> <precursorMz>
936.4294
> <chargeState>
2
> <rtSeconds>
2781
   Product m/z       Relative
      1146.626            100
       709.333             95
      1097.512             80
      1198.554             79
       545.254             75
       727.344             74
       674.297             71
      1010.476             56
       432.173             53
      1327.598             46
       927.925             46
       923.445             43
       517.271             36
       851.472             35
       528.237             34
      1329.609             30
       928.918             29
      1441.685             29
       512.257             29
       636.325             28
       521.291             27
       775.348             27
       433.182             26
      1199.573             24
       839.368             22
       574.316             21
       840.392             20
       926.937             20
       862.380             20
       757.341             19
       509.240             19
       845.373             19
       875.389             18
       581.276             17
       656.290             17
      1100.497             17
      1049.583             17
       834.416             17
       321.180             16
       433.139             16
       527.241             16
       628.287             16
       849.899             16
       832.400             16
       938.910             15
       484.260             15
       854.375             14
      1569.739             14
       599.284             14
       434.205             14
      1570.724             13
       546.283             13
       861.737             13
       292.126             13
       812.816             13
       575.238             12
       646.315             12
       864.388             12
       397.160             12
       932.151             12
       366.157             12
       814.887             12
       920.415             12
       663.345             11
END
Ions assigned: y3 at 321.18 | b4 at 432.17 | y5 at 521.29 | b5-H2O at 527.24 | b5-NH3 at 528.24 | b5 at 545.25 | y6 at 636.33 | b6-H2O at 656.29 | b6 at 674.30 | b7-H2O at 757.34 | b7 at 775.35 | y15-H2O++ at 840.39 | b8 at 862.38 | y8 at 923.45 | prec-NH3++ at 927.93 | y9 at 1010.48 | y10 at 1097.51 | y11 at 1198.55 | y12 at 1327.60 | y14 at 1569.74
Putative IDs:
- SSQEIETSSC(+71.04)LDSLSSK (high)
Formula: C74H126N20O34S | Calculated mass: 1870.8466 Da | Error: -1.3 ppm | Bonds covered: 10 of 16 | Source protein: Signal-induced proliferation-associated 1-like protein 1 (SIPA1L1, O43166) | Residues: 96-112 | Organism: Homo sapiens

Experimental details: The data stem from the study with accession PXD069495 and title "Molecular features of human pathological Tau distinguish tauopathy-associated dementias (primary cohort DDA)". Material from Homo sapiens was analysed. The enzyme used for digestion was trypsin. MS instrument: timsTOF Pro.